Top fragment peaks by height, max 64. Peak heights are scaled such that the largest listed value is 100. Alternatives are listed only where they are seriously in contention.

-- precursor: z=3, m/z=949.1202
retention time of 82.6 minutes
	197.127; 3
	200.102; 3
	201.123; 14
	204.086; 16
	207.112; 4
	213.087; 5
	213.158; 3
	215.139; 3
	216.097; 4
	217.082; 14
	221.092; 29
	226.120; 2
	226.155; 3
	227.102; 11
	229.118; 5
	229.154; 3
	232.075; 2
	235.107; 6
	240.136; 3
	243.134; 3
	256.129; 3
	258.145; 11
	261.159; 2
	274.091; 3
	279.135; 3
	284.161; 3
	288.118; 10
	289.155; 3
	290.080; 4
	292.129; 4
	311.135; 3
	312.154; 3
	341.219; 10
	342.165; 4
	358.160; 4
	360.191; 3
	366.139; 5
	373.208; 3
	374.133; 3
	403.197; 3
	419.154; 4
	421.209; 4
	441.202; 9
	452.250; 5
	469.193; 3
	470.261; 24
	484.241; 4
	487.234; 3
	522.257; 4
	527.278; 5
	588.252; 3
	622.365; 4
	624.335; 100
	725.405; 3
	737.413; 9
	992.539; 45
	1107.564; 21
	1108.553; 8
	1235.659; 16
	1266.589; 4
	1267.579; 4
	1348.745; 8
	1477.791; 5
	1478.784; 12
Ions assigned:
y3	373.208
y4	470.261
y5	527.278
y6	624.335
y7	737.413
y10	992.539
y11	1107.564
y12	1235.659
y13	1348.745
y14	1477.791
b2	221.092
b4	421.209
y2-H2O	258.145
y4-H2O	452.250
b4-H2O	403.197
int. IS	201.123
int. DP	213.087
int. EI-CO	215.139
int. SE	217.082
int. PE	227.102
int. EV	229.118
int. AC(+57.02)	232.075
int. EI	243.134
int. PSA	256.129
int. SEA	288.118
int. C(+57.02)E	290.080
int. EEV	358.160
Best candidate: YGISEAC(+57.02)ETEEVEIKDPSALPGPPEK - fairly confident
PTMs: carbamidomethylation on C7 | Formula: C123H193N29O46S | Error: +0.4 ppm | Share of listed intensity explained: 69% | Cleavages seen: 12 of 25 | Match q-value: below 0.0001 | Protein: Titin isoform X1 (ttn.2, A0AC58GHF7) | Precursor neutral mass: 2844.339 Da | Order not shown by the fragments: Y1-G2, I3-S4, E5-V12, P17-A19, P24-K26

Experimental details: The biological material was derived from Danio rerio. Experimental condition: material: whole larvae; time: 6 days post fertilization. Peptides were generated by digestion with trypsin. The measurements were made on Q Exactive.